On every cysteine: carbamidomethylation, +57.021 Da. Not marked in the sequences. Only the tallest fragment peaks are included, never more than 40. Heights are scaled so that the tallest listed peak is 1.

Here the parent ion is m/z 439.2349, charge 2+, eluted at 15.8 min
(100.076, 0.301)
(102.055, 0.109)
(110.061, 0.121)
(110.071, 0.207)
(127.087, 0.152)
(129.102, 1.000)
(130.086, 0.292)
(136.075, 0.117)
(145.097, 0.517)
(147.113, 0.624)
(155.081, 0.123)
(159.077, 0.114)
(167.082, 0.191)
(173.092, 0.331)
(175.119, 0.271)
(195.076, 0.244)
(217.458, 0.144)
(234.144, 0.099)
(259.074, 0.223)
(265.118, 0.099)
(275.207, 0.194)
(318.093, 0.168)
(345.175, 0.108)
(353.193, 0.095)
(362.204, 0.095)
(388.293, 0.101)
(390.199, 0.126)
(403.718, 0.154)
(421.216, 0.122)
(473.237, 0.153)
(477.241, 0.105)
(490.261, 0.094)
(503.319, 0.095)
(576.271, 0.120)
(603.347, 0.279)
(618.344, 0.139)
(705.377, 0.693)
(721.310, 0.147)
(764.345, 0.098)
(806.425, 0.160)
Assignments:
ion	m/z
y1 +K	147.113
y2 +K	275.207
y3 +I	388.293
y4 +D	503.319
y5 +D	618.344
y6 +S	705.377
y6^2	353.193
y7 +T	806.425
y7^2	403.718
b2 +AT	173.092
y1-H2O	129.102
y1-NH3	130.086
b2-H2O	155.081
a2	145.097
internal SDD	318.093
Candidates:
#1 ATSDDIKK [0.99]
Molecular formula: C36H64N10O15
Calculated mass: 876.4553 Da
Mass error: -0.0 ppm
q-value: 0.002
Source protein: DnaJ homolog subfamily C member 5 (DNAJC5, Q9H3Z4)
Measured neutral mass: 876.455 Da
Specificity: one end was not made by the enzyme

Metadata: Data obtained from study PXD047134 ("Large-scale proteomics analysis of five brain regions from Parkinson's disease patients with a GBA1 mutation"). The sample material stems from Homo sapiens. Conditions of this sample: material: brain tissue; clinical group: idiopathic Parkinson's disease. Enzymatic digestion was performed using trypsin. Instrument: Q Exactive HF, HCD.